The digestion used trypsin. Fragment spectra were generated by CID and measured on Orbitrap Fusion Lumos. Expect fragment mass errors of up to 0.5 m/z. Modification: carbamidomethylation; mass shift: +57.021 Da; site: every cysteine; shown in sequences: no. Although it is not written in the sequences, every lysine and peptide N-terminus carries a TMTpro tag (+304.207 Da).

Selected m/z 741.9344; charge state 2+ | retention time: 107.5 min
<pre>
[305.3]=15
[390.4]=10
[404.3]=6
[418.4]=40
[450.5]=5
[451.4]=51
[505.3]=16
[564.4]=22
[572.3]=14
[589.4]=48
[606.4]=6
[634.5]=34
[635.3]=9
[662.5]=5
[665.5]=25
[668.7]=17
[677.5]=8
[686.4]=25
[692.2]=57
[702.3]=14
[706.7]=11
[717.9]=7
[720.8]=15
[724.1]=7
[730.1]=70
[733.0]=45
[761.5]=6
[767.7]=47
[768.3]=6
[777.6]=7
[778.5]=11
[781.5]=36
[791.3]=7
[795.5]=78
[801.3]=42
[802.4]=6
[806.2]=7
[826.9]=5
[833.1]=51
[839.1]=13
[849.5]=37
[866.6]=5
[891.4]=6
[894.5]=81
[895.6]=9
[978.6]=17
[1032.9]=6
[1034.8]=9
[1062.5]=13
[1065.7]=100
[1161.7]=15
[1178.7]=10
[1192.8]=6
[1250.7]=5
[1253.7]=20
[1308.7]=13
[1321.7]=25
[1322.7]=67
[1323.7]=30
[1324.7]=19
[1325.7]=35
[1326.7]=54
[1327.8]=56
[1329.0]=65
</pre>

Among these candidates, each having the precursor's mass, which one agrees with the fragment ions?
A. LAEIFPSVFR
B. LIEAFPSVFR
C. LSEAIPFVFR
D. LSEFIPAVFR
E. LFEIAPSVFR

Answer: D (LSEFIPAVFR). Tally of matched b and y ions: 5 for A, 5 for B, 11 for C, 13 for D and 5 for E.

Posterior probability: 99%
What each peak is: 589.4 = y5; 849.5 = y7; 978.6 = y8; 1065.7 = y9; 418.4 = b1; 505.3 = b2; 634.5 = b3; 781.5 = b4; 894.5 = b5; 1062.5 = b7; 1161.7 = b8; 1308.7 = b9; 305.3 = y2-NH3; 404.3 = y3-NH3; 572.3 = y5-NH3; 390.4 = a1; 606.4 = a3; 866.6 = a5; 733.0 = precursor-H2O++; 635.3 = b3 isotope; 895.6 = b5 isotope